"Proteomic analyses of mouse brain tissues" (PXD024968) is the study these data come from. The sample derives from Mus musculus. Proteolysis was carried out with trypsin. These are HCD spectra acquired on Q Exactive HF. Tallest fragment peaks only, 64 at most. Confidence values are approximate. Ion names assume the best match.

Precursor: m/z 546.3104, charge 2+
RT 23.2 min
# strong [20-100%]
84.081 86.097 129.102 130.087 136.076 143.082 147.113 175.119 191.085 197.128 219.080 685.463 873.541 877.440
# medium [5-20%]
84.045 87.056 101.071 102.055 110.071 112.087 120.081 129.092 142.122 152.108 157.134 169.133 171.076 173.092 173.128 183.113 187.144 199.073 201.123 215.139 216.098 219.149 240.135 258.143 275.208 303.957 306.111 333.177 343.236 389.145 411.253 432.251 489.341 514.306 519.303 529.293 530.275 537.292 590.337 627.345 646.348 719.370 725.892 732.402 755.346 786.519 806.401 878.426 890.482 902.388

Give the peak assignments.
147.113 = y1 +K, 275.208 = y2 +K, 489.341 = y4 +TL, 685.463 = y6 +PV, 343.236 = y6++, 873.541 = y8 +ST, 219.080 = b2 +SM, 306.111 = b3 +S, 129.102 = y1-H2O, 130.087 = y1-NH3, 389.145 = b4-H2O, 191.085 = a2, 84.081 = imm K-NH3, 86.097 = imm L/I

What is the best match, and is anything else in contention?
SMSTPVTLKK - firm, 99%

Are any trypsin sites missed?
1 altogether: after K9.

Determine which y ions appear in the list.
y1, y2, y4, y6 and y8.

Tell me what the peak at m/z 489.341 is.
m/z: 489.341 | Ion: y4 | Description: the last 4 residues (TLKK), charge 1+

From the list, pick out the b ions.
b2 and b3.